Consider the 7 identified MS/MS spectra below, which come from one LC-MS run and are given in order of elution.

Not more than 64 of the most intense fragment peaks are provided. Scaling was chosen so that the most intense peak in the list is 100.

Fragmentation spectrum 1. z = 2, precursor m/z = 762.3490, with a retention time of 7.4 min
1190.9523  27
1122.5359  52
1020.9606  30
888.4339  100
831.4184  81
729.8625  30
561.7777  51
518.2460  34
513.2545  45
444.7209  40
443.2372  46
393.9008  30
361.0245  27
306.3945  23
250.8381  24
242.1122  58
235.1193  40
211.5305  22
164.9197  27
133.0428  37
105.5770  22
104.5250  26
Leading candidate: [Acetyl]-AGAC[Carbamidomethyl]PHGPGPHGPGGR, strong, 90%
Backbone bonds with an ion: 6 of 15
Observed mass: 1522.683 Da
Peak labels: 133.0428 [immonium C(cam)] | 235.1193 [int. PH] | 242.1122 [b3] | 443.2372 [y5] | 444.7209 [y10++] | 513.2545 [y11++] | 561.7777 [y12++] | 831.4184 [y9] | 888.4339 [y10] | 1122.5359 [y12]

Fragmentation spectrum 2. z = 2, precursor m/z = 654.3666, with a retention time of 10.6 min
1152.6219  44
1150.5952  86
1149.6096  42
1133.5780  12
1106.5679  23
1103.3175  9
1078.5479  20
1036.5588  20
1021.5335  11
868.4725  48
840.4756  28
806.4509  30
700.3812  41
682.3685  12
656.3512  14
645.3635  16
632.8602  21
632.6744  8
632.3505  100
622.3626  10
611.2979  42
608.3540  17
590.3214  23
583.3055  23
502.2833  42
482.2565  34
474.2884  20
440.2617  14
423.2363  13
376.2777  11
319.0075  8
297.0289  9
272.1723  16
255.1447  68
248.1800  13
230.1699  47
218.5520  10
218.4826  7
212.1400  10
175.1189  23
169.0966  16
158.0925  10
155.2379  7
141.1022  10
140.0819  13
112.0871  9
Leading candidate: [TMT6plex]-GGGTPTPAPAPR, very strong, 99%
Backbone bonds with an ion: 6 of 11
Observed mass: 1306.719 Da
Peak labels: 112.0871 [immonium R-NH3] | 158.0925 [y1-NH3] | 175.1189 [y1] | 230.1699 [cleaved tag] | 255.1447 [y2-NH3] | 272.1723 [y2] | 423.2363 [y4-NH3] | 440.2617 [y4] | 474.2884 [a4] | 502.2833 [b4] | 608.3540 [y6] | 645.3635 [p-H2O++] | 682.3685 [b6-H2O] | 700.3812 [b6] | 806.4509 [y8] | 840.4756 [a8] | 868.4725 [b8] | 1021.5335 [y11] | 1036.5588 [b10]

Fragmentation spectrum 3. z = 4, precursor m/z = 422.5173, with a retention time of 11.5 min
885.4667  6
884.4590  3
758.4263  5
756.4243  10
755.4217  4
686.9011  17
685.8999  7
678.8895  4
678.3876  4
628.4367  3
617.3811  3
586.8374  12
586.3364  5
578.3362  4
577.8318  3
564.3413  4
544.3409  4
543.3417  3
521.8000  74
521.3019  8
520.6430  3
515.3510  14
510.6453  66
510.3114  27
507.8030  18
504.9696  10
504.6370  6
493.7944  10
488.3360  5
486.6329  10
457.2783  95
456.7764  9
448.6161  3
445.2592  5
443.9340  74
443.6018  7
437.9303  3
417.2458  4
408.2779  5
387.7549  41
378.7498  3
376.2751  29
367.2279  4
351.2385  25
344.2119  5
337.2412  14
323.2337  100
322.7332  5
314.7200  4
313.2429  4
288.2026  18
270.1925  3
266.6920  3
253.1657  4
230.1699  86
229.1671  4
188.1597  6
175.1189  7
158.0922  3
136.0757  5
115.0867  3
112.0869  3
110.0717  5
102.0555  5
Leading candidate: [TMT6plex]-NK[TMT6plex]PDEIRK[TMT6plex], very strong, 99%
Backbone bonds with an ion: 6 of 7
Observed mass: 1686.040 Da
Peak labels: 102.0555 [immonium E] | 112.0869 [immonium R-NH3] | 230.1699 [cleaved tag] | 266.6920 [y2++] | 270.1925 [int. IR] | 314.7200 [y3-NH3++] | 323.2337 [y3++] | 344.2119 [b1] | 351.2385 [b2++] | 376.2751 [y1] | 378.7498 [y4-H2O++] | 387.7549 [y4++] | 437.9303 [b7+++] | 448.6161 [y7+++] | 457.2783 [b4++] | 493.7944 [y6++] | 515.3510 [y2-NH3] | 521.8000 [b5++] | 578.3362 [b6++] | 628.4367 [y3-NH3]

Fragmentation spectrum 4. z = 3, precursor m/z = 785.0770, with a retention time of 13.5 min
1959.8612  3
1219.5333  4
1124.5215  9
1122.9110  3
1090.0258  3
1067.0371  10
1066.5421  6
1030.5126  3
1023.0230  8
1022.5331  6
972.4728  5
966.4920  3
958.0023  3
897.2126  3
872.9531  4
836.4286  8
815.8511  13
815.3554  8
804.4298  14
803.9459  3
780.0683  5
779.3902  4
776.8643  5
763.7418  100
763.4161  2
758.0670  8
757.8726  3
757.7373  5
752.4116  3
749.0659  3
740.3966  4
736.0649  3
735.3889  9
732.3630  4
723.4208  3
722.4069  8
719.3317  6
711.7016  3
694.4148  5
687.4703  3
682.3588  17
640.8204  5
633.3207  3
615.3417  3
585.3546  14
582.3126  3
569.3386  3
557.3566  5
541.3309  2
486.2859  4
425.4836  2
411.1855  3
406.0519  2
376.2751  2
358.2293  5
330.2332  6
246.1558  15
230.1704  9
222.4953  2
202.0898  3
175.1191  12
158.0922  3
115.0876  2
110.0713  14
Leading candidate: [TMT6plex]-QM[Oxidation]QVVLERPETDHVAEAR, strong, 90%
Backbone bonds with an ion: 7 of 17
Observed mass: 2352.209 Da
Peak labels: 110.0713 [immonium H] | 158.0922 [y1-NH3] | 175.1191 [y1] | 230.1704 [cleaved tag] | 246.1558 [y2] | 330.2332 [a1] | 358.2293 [b1] | 615.3417 [b8++] | 633.3207 [b3] | 640.8204 [y11++] | 682.3588 [y6] | 763.7418 [p-CH4SO+++] | 779.3902 [p-NH3+++] | 836.4286 [b12++] | 1124.5215 [y10]

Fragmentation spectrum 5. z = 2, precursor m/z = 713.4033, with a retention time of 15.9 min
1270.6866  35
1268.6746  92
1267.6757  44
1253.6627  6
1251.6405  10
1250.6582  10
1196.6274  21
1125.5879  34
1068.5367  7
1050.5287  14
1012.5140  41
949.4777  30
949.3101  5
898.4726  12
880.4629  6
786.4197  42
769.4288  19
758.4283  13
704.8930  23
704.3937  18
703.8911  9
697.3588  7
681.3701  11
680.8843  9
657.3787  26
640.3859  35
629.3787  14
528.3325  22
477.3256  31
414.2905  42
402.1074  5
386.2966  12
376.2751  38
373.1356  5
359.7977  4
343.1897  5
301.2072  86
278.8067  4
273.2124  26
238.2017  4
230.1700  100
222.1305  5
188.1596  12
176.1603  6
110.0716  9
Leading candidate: [TMT6plex]-AINEEYTK[TMT6plex], very strong, 99%
Backbone bonds with an ion: 7 of 7
Observed mass: 1424.792 Da
Peak labels: 230.1700 [cleaved tag] | 273.2124 [a1] | 301.2072 [b1] | 373.1356 [int. NEE] | 376.2751 [y1] | 386.2966 [a2] | 414.2905 [b2] | 477.3256 [y2] | 528.3325 [b3] | 629.3787 [a4] | 640.3859 [y3] | 657.3787 [b4] | 704.3937 [p-H2O++] | 704.8930 [p-NH3++] | 758.4283 [a5] | 769.4288 [y4] | 786.4197 [b5] | 880.4629 [y5-H2O] | 898.4726 [y5] | 949.4777 [b6] | 1012.5140 [y6] | 1050.5287 [b7] | 1125.5879 [y7]

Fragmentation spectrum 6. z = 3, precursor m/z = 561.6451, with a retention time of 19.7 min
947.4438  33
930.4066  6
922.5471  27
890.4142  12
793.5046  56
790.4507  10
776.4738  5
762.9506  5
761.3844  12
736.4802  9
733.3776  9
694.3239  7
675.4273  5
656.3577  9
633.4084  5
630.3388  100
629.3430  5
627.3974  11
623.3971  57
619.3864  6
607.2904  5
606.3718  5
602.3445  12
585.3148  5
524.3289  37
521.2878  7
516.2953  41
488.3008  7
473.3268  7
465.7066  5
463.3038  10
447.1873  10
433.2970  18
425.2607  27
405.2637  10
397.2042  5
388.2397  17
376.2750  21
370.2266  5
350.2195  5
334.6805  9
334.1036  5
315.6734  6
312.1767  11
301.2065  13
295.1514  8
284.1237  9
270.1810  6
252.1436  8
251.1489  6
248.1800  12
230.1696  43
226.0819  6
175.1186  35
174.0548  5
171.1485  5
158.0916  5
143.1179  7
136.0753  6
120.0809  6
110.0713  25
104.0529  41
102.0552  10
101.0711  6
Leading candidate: [TMT6plex]-ASQNMEGIVVLHR, very strong, 99%
Backbone bonds with an ion: 12 of 12
Observed mass: 1681.913 Da
Peak labels: 101.0711 [immonium Q] | 102.0552 [immonium E] | 104.0529 [immonium M] | 110.0713 [immonium H] | 158.0916 [y1-NH3] | 175.1186 [y1] | 230.1696 [cleaved tag] | 251.1489 [int. LH] | 270.1810 [int. GIV] | 295.1514 [y2-NH3] | 301.2065 [b1] | 312.1767 [y2] | 350.2195 [int. VLH] | 370.2266 [b2-H2O] | 388.2397 [b2] | 425.2607 [y3] | 488.3008 [a3] | 516.2953 [b3] | 524.3289 [y4] | 602.3445 [a4] | 606.3718 [y5-NH3] | 623.3971 [y5] | 630.3388 [b4] | 736.4802 [y6] | 761.3844 [b5] | 776.4738 [y7-NH3] | 793.5046 [y7] | 890.4142 [b6] | 922.5471 [y8] | 947.4438 [b7]

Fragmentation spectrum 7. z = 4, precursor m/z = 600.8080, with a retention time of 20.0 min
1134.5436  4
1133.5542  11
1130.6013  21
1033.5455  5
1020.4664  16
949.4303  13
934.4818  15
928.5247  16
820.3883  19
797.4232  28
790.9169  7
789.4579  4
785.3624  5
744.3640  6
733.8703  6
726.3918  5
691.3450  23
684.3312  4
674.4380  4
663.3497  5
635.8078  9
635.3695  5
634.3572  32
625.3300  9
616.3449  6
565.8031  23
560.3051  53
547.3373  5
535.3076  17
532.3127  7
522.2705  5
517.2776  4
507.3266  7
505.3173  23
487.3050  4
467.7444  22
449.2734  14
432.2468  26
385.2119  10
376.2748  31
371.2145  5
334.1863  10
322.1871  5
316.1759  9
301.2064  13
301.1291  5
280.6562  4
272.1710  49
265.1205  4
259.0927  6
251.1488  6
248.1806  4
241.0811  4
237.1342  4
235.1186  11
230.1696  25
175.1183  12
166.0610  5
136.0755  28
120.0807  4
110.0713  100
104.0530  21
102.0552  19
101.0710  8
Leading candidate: [TMT6plex]-AMQMEEALHPVHYEEK[TMT6plex], very strong, 99%
Backbone bonds with an ion: 15 of 15
Observed mass: 2399.203 Da
Peak labels: 101.0710 [immonium Q] | 102.0552 [immonium E] | 104.0530 [immonium M] | 110.0713 [immonium H] | 136.0755 [immonium Y] | 230.1696 [cleaved tag] | 235.1186 [int. HP] | 237.1342 [int. VH] | 241.0811 [int. EE-H2O] | 251.1488 [int. LH] | 259.0927 [int. EE] | 301.1291 [int. HY] | 301.2064 [b1] | 322.1871 [int. ALH] | 334.1863 [int. HPV] | 376.2748 [y1] | 432.2468 [b2] | 467.7444 [y5++] | 487.3050 [y2-H2O] | 505.3173 [y2] | 517.2776 [y6++] | 532.3127 [a3] | 560.3051 [b3] | 565.8031 [y7++] | 616.3449 [y3-H2O] | 625.3300 [y8-H2O++] | 634.3572 [y3] | 635.8078 [b9++] | 663.3497 [a4] | 684.3312 [b10++] | 691.3450 [b4] | 726.3918 [y10++] | 733.8703 [b11++] | 790.9169 [y11++] | 797.4232 [y4] | 820.3883 [b5] | 934.4818 [y5] | 949.4303 [b6] | 1020.4664 [b7] | 1033.5455 [y6] | 1130.6013 [y7] | 1133.5542 [b8]

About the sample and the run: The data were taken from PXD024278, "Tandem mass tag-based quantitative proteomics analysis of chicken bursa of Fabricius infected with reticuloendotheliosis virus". Sample from Gallus gallus. Peptides were generated by digestion with trypsin. MS instrument: Q Exactive Plus | fragmentation: HCD.